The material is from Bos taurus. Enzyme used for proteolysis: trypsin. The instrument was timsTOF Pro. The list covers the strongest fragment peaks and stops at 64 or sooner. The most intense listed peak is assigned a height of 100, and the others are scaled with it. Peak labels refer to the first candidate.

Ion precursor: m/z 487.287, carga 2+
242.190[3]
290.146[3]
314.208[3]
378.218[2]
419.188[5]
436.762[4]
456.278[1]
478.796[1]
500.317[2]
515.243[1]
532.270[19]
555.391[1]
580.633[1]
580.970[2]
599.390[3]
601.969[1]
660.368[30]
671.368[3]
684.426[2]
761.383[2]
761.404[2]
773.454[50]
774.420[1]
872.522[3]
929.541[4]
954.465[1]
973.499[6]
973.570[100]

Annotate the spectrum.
{"290.146": "y2 +DR", "419.188": "y3 +E", "532.270": "y4 +L", "660.368": "y5 +K", "773.454": "y6 +L", "872.522": "y7 +V", "436.762": "y7++", "314.208": "b3 +TVL", "555.391": "b5 +KL", "684.426": "b6 +E", "515.243": "y4-NH3", "378.218": "y6-H2O++", "973.570": "p"}

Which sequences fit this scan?
TVLKLEDR [0.99]

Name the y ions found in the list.
y2, y3, y4, y5, y6 and y7.

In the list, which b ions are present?
b3, b5 and b6.